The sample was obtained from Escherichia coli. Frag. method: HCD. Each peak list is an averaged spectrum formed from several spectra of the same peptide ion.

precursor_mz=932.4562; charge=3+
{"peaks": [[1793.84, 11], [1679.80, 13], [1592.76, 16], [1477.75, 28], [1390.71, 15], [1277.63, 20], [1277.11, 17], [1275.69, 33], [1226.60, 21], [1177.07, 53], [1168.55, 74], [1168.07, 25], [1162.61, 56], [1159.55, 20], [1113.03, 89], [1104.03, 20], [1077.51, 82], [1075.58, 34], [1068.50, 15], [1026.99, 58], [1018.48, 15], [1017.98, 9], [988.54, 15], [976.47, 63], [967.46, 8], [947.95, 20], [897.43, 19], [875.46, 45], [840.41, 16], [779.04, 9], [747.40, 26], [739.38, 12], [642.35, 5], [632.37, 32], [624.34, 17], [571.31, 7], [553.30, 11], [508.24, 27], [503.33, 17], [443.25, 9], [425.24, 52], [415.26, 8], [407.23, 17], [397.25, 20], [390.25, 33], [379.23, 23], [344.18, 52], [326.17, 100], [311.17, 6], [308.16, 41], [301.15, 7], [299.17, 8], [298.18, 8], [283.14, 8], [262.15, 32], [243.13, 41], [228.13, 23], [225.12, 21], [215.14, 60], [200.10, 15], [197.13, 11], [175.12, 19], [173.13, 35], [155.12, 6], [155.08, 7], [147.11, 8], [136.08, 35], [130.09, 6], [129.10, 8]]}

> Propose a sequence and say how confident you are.
ELTVQATTGTNSDSDLSSIQDEIKSR
Estimated probability: 99%

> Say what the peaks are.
{"326.17": "b3-H2O", "1113.03": "y21++", "1077.51": "y20++", "1168.55": "y22-NH3++", "976.47": "y18++", "215.14": "a2", "1026.99": "y19++", "1162.61": "y10", "1177.07": "y22++", "344.18": "b3", "425.24": "b4-H2O", "875.46": "y7", "243.13": "b2", "1075.58": "y9", "1275.69": "y11", "390.25": "y3", "632.37": "y5", "262.15": "y2", "1477.75": "y13", "747.40": "y6", "228.13": "internal-VQ", "225.12": "b2-H2O", "1226.60": "y23++", "1104.03": "y21-H2O++", "947.95": "y17++", "1277.63": "y24++ isotope", "897.43": "y16++", "175.12": "y1", "503.33": "y4", "1277.11": "y24++", "624.34": "b6-H2O", "840.41": "y15++", "988.54": "y8", "1018.48": "y19-NH3++", "1390.71": "y12", "200.10": "internal-QA", "1068.50": "y20-H2O++", "1679.80": "y15", "739.38": "y13++", "553.30": "b5-H2O", "443.25": "b4", "1017.98": "y19-H2O++", "283.14": "internal-QAT-H2O", "415.26": "a4", "299.17": "internal-VQA", "967.46": "y18-H2O++", "301.15": "internal-QAT", "571.31": "b5", "642.35": "b6"}

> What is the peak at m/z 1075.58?
At m/z 1075.58 the ion is y9, which denotes the last 9 residues (SIQDEIKSR), charge 1+.

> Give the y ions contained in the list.
y1, y2, y3, y4, y5, y6, y7, y8, y9, y10, y11, y12, y13, y15, y16, y17, y18, y19, y20, y21, y22, y23 and y24.

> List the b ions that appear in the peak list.
b2, b3, b4, b5 and b6.